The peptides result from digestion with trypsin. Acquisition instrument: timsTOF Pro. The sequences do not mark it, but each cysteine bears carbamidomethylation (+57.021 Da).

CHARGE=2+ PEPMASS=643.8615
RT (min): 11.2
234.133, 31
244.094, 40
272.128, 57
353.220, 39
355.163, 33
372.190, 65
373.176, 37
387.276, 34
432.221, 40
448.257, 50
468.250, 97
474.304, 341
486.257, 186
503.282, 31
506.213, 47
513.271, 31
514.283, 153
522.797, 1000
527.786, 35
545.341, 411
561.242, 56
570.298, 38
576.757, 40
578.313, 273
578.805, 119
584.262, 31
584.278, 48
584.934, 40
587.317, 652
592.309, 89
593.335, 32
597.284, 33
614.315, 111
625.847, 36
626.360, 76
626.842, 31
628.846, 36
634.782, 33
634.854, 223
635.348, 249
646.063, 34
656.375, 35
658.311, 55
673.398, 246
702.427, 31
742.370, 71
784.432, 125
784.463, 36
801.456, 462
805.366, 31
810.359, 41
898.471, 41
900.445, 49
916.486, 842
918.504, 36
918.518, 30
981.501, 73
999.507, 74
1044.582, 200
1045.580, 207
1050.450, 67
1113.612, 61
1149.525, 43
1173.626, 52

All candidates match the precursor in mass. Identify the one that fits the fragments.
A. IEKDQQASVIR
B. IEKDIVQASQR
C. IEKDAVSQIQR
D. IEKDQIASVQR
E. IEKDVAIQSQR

The peptide is IEKDQQASVIR (A). The counts of b and y ions that match are 15 for A, 7 for B, 7 for C, 9 for D and 7 for E.

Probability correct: 99%
Assigned peaks: 244.094 = internal DQ, 353.220 = b3-18, 372.190 = internal KDQ, 387.276 = y3, 468.250 = b4-18, 474.304 = y4, 486.257 = b4, 514.283 = y9-17^2+, 522.797 = y9^2+, 545.341 = y5, 578.313 = y10-18^2+, 578.805 = y10-17^2+, 587.317 = y10^2+, 597.284 = b5-17, 614.315 = b5, 634.854 = precursor-18^2+, 635.348 = precursor-17^2+, 656.375 = y6-17, 673.398 = y6, 742.370 = b6, 784.432 = y7-17, 801.456 = y7, 898.471 = y8-18, 900.445 = b8, 916.486 = y8, 981.501 = b9-18, 999.507 = b9, 1044.582 = y9, 1045.580 = y9 isotope, 1173.626 = y10